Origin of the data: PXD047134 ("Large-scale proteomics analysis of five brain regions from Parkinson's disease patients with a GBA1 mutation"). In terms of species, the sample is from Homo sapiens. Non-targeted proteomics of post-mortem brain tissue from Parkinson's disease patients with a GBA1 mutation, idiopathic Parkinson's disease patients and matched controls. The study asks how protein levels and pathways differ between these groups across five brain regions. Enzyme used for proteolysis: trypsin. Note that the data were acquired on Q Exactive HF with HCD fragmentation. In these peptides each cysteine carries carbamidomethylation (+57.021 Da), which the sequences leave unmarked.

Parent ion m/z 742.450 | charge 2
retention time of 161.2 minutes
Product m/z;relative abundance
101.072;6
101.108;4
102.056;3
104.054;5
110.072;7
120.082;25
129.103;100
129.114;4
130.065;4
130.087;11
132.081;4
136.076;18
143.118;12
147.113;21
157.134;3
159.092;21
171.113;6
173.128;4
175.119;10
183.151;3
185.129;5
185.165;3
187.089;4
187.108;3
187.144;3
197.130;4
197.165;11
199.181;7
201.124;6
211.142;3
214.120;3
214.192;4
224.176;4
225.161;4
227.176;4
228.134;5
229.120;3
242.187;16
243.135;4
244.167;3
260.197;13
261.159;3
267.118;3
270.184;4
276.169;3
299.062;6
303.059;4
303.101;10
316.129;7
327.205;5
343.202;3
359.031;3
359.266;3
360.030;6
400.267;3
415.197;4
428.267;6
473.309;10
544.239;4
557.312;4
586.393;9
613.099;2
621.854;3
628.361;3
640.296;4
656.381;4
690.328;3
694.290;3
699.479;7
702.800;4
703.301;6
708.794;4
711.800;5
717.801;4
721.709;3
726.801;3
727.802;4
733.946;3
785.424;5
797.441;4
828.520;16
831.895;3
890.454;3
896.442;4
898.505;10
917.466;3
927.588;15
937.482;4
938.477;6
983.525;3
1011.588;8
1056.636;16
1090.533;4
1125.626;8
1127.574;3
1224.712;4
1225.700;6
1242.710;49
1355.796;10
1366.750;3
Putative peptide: KIWEVELINVLK
Confidence in the match: near certain
Other possibilities: -
Share of listed intensity explained: 60%
Bonds covered: 11 of 11
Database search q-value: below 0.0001
From protein: Ankyrin repeat and sterile alpha motif domain-containing protein 1B (ANKS1B, Q7Z6G8)
Protein's organism: Homo sapiens
Order taken from the database: none
Peak labels: y1 (147.113) | y2 (260.197) | y3 (359.266) | y4 (473.309) | y5 (586.393) | y6 (699.479) | y7 (828.520) | y8 (927.588) | y9 (1056.636) | y10 (1242.710) | y10 2+ (621.854) | y11 (1355.796) | b2 (242.187) | b3 (428.267) | b4 (557.312) | b5 (656.381) | b6 (785.424) | b7 (898.505) | b8 (1011.588) | b9 (1125.626) | b10 (1224.712) | y1-H2O (129.103) | y1-NH3 (130.087) | b2-H2O (224.176) | b2-NH3 (225.161) | a1 (101.108) | a2 (214.192) | a3 (400.267) | internal LI-CO (199.181) | internal EV-CO (201.124) | internal NV (214.120) | internal LI (227.176) | internal IN (228.134) | internal EV (229.120) | internal EL (243.135) | internal WE (316.129) | internal INV (327.205) | internal WEV (415.197) | internal WEVE (544.239) | Imm-E (102.056) | Imm-W (159.092)